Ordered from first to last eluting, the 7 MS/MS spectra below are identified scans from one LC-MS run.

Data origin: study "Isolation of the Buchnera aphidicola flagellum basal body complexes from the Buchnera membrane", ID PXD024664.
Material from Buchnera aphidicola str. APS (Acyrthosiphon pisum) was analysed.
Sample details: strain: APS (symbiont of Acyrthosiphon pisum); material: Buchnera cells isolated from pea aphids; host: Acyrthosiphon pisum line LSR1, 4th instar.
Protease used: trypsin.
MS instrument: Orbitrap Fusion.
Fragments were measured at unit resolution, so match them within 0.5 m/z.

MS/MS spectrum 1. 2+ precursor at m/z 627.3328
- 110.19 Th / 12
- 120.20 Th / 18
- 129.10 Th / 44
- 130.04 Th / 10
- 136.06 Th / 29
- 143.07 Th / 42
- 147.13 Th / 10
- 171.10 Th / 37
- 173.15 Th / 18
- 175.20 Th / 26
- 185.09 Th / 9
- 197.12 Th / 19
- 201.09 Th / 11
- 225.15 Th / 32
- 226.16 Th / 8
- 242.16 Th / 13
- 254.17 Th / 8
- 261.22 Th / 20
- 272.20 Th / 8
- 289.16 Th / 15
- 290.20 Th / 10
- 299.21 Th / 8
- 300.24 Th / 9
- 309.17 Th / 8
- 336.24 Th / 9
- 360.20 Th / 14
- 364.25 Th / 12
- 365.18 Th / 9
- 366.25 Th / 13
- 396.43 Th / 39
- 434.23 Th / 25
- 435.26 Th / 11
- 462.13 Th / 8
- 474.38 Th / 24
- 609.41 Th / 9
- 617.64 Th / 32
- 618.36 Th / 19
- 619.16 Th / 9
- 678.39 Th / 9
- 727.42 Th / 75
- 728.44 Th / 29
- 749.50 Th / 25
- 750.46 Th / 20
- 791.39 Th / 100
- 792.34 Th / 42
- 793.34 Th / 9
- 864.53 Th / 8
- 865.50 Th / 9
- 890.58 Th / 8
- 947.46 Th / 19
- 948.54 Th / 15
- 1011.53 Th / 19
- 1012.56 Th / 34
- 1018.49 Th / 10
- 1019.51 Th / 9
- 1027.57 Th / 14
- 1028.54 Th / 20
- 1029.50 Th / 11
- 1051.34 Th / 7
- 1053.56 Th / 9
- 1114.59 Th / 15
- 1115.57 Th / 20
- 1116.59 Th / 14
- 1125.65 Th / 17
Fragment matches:
m/z 120.20: Imm-F
m/z 129.10: y1-H2O
m/z 147.13: y1
m/z 225.15: b2-NH3
m/z 242.16: b2
m/z 261.22: y2-NH3
m/z 618.36: p-H2O²⁺
m/z 865.50: y8
m/z 1012.56: y9
m/z 1125.65: y10
Possible peptides:
#1 KIFVNEGSTMK (prob. 0.90)

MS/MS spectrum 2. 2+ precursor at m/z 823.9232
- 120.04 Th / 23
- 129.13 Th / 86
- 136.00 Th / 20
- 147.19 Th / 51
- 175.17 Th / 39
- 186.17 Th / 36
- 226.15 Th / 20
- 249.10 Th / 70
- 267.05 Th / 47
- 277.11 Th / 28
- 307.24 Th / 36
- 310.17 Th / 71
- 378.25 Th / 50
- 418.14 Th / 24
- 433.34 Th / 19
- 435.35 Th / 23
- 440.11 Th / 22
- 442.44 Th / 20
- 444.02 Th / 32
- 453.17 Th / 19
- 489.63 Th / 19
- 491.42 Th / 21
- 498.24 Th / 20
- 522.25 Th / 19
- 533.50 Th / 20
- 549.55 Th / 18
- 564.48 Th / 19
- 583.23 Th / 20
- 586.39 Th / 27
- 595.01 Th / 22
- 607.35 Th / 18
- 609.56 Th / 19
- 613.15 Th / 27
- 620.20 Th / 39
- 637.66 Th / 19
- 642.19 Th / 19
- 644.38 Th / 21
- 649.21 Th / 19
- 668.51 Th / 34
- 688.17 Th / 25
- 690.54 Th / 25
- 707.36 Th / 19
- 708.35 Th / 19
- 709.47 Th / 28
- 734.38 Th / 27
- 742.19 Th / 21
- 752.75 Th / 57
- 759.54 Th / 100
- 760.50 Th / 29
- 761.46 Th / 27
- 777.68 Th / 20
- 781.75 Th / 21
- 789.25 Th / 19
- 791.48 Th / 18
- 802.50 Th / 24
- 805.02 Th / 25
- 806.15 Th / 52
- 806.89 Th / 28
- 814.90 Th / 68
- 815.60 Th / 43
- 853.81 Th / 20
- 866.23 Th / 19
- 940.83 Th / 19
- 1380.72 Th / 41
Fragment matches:
m/z 129.13: y1-H2O
m/z 136.00: Imm-Y
m/z 147.19: y1
m/z 249.10: b2-H2O
m/z 267.05: b2
m/z 310.17: y2
m/z 435.35: b4-H2O
m/z 453.17: b4
m/z 620.20: b6-H2O
m/z 668.51: y6
m/z 759.54: y14²⁺
m/z 814.90: p-H2O²⁺
m/z 866.23: b8
m/z 1380.72: y13
Possible peptides:
#1 EHGEKGDLIGSTIYK (prob. 0.99)

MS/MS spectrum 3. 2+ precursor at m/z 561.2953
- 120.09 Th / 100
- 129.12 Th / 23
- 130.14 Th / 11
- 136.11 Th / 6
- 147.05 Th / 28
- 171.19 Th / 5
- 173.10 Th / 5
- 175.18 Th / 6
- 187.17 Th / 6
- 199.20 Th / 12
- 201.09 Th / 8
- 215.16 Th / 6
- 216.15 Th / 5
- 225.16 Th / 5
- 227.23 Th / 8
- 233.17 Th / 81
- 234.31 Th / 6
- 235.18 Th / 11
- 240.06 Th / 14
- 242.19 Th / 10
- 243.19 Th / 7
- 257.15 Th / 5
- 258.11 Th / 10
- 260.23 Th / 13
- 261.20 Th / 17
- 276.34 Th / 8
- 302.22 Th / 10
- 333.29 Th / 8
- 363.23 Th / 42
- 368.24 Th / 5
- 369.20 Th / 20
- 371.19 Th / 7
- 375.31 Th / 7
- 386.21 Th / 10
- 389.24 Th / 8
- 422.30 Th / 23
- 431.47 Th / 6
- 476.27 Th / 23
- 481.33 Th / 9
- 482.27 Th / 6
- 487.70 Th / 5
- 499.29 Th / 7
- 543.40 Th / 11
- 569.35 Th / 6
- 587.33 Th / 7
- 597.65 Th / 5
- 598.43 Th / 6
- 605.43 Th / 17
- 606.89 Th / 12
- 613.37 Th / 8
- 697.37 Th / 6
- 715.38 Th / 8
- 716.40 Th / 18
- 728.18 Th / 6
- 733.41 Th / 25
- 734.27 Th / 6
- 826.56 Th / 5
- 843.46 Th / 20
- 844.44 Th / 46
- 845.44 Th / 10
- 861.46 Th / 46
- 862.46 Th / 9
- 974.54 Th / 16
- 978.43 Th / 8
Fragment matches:
m/z 129.12: y1-H2O
m/z 147.05: y1
m/z 233.17: a2
m/z 258.11: y2-H2O
m/z 261.20: b2
m/z 363.23: y3
m/z 371.19: b3-H2O
m/z 389.24: b3
m/z 476.27: y4
m/z 499.29: b4-H2O
m/z 587.33: y5-H2O
m/z 605.43: y5
m/z 715.38: y6-H2O
m/z 716.40: y6-NH3
m/z 733.41: y6
m/z 734.27: y6 iso1
m/z 843.46: y7-H2O
m/z 844.44: y7-NH3
m/z 845.44: y7-NH3 iso1
m/z 861.46: y7
m/z 862.46: y7 iso1
m/z 974.54: y8
Possible peptides:
#1 FLQQEISEK (prob. 0.99)

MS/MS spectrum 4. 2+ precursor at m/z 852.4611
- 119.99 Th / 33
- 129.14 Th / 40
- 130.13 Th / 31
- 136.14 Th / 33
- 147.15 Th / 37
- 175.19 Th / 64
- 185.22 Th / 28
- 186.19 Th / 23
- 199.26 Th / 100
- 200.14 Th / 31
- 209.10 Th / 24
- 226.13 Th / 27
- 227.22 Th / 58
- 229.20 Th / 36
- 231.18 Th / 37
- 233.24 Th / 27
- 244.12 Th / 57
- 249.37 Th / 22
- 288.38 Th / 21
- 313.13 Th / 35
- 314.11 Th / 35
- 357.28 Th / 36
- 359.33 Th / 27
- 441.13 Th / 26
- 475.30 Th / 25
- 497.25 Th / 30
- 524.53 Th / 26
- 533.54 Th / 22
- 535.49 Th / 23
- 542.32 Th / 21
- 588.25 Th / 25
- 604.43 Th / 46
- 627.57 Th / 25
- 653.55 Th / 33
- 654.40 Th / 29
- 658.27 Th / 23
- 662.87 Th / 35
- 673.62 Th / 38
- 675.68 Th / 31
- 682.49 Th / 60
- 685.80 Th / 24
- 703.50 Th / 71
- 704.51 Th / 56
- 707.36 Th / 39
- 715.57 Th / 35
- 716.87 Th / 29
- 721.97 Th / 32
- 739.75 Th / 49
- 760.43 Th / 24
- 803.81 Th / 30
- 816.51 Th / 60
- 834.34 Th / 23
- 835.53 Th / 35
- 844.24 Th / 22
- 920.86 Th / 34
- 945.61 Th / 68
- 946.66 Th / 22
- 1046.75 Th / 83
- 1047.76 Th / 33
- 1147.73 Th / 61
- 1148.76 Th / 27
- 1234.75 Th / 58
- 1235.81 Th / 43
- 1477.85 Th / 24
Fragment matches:
m/z 175.19: y1
m/z 199.26: a2
m/z 209.10: b2-H2O
m/z 227.22: b2
m/z 475.30: y4
m/z 604.43: y5
m/z 658.27: b6
m/z 703.50: y6
m/z 739.75: y13²⁺
m/z 816.51: y7
m/z 945.61: y8
m/z 946.66: y8 iso1
m/z 1046.75: y9
m/z 1047.76: y9 iso1
m/z 1147.73: y10
m/z 1148.76: y10 iso1
m/z 1234.75: y11
m/z 1235.81: y11 iso1
m/z 1477.85: y13
Possible peptides:
#1 LIDQSTTEIVETAKR (prob. 0.99)

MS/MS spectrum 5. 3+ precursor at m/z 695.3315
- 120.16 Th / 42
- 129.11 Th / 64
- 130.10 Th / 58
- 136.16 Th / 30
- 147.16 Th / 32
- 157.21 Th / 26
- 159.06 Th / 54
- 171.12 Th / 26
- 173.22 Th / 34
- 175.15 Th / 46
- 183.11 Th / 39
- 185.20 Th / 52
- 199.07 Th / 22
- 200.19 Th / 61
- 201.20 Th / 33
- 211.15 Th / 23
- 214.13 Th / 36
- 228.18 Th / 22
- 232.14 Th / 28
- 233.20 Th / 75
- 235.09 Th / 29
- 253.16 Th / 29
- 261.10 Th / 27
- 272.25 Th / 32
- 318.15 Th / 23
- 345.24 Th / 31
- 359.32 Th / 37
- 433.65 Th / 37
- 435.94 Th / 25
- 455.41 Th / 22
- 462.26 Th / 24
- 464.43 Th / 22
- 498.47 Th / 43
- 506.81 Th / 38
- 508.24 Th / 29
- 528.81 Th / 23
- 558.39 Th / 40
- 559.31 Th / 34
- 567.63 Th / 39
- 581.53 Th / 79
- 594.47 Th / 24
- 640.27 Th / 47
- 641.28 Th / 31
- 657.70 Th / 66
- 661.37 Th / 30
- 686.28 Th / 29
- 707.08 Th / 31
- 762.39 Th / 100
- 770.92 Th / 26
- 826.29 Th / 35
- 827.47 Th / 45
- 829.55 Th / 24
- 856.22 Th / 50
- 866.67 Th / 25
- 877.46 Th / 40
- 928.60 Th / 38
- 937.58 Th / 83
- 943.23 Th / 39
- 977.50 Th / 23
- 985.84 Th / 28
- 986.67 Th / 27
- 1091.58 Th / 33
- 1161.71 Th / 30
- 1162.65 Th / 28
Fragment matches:
m/z 136.16: Imm-Y
m/z 157.21: y1-H2O
m/z 175.15: y1
m/z 183.11: a2
m/z 211.15: b2
m/z 359.32: y3
m/z 567.63: y9²⁺
m/z 707.08: y11²⁺
m/z 762.39: y6
m/z 770.92: y12²⁺
m/z 827.47: y13²⁺
m/z 856.22: y14²⁺
m/z 877.46: y7
m/z 937.58: y15²⁺
m/z 985.84: y16²⁺
Possible peptides:
#1 LPYGIQYDEKDC[+57.0215]QDAIR (prob. 0.99)

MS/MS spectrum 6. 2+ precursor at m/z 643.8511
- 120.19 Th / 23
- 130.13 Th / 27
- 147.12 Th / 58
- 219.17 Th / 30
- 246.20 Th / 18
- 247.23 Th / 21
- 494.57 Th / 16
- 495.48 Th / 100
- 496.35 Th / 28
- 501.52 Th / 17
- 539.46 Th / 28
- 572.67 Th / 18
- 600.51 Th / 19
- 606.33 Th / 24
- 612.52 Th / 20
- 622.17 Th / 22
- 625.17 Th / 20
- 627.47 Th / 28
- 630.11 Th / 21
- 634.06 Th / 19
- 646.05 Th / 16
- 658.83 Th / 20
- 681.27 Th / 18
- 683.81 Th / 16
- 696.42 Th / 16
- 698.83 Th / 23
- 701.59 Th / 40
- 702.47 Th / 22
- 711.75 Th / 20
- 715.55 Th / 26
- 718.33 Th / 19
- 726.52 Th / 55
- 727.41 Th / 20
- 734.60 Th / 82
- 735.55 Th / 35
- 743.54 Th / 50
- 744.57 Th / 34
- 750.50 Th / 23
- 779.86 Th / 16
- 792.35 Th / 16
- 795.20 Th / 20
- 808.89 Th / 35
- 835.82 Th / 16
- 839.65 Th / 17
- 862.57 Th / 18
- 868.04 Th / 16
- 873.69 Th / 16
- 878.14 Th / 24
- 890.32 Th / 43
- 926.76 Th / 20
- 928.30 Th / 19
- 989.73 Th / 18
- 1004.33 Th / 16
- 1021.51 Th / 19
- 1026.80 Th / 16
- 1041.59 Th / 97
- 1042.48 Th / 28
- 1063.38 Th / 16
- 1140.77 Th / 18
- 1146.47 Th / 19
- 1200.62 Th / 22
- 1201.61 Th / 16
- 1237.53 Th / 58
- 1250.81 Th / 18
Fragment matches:
m/z 130.13: y1-NH3
m/z 147.12: y1
m/z 246.20: y2
m/z 627.47: b5
m/z 726.52: b6
m/z 727.41: b6 iso1
m/z 839.65: b7
m/z 926.76: b8
m/z 1041.59: b9
m/z 1042.48: b9 iso1
m/z 1140.77: b10
Possible peptides:
#1 RVEIEVLSDVQ (prob. 0.90)

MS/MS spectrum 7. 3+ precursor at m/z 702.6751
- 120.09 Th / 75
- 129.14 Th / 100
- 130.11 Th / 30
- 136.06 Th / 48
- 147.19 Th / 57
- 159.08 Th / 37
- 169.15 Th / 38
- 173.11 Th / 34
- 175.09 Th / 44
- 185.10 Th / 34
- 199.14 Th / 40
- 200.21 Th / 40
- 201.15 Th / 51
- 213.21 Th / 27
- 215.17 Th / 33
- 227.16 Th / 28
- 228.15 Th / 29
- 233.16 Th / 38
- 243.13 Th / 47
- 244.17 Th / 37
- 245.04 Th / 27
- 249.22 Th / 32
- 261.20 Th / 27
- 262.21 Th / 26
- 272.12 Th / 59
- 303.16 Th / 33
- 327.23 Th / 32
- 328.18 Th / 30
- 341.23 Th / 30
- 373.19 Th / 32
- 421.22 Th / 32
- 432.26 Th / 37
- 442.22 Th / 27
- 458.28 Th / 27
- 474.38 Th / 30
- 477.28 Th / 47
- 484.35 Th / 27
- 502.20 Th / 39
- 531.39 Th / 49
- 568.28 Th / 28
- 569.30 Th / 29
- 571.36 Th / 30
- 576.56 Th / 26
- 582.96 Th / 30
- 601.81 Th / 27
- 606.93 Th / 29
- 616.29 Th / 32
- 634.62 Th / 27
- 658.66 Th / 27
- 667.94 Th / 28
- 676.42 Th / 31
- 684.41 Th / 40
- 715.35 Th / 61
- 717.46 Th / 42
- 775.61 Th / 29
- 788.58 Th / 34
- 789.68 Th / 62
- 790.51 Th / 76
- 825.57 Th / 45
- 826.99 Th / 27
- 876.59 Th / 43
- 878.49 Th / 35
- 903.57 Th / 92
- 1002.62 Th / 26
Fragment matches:
m/z 120.09: Imm-F
m/z 129.14: b2
m/z 136.06: Imm-Y
m/z 147.19: y1
m/z 215.17: a3
m/z 243.13: b3
m/z 261.20: y2
m/z 421.22: y3
m/z 568.28: y4
m/z 667.94: y10²⁺
m/z 715.35: y5
m/z 825.57: y13²⁺
m/z 878.49: y6
Possible peptides:
#1 GANITAPFKQEAYFFC[+57.0215]NK (prob. 0.99)